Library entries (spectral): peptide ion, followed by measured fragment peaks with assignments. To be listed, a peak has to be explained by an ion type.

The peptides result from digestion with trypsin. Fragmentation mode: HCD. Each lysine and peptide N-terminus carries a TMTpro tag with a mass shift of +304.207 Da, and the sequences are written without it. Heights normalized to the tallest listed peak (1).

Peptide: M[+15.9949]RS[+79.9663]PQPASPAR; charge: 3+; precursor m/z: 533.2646
(175.118, 0.33) (y1)
(304.677, 0.08) (b2(2+))
(305.212, 0.06) (cleaved tag)
(326.180, 0.10) (y3-17)
(339.187, 0.43) (b3-98(2+))
(343.206, 0.09) (y3)
(388.176, 0.22) (b3(2+))
(430.238, 0.07) (y4)
(500.604, 0.20) (parent-98(3+))
(500.731, 0.12) (b5(2+))
(511.930, 0.86) (parent-64(3+))
(527.259, 0.06) (parent-18(3+))
(527.593, 0.17) (parent-17(3+))
(581.300, 0.06) (y6-17)
(598.328, 0.91) (y6)
(711.347, 0.07) (b3-64)
(823.437, 1.00) (y8)
Reliability: very strong, 99%